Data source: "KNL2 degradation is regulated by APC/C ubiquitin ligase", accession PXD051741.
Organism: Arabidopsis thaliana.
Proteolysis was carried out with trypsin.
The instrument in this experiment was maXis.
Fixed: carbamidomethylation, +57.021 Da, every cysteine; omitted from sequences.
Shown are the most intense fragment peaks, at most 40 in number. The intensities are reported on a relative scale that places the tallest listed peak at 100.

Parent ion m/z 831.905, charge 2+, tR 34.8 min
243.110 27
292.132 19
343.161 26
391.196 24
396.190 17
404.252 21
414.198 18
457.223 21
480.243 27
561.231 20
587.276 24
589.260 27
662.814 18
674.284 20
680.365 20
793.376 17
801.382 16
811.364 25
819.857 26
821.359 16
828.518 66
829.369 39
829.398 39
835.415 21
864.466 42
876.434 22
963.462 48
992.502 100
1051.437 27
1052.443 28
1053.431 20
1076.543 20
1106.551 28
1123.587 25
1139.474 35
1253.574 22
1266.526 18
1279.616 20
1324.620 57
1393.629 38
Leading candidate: AVVDSDLSDEEVGTVK, probability 0.90
Elemental formula: C69H115N17O30
Theoretical neutral mass: 1661.7996 Da
Bond coverage: 5 of 15
Order not fixed by the main ion series: A1-V3, D4-D6, D9-V12, G13-K16
Peak labels: 404.252: y4, 876.434: y8, 963.462: y9, 1076.543: y10, 1393.629: y13, 587.276: b6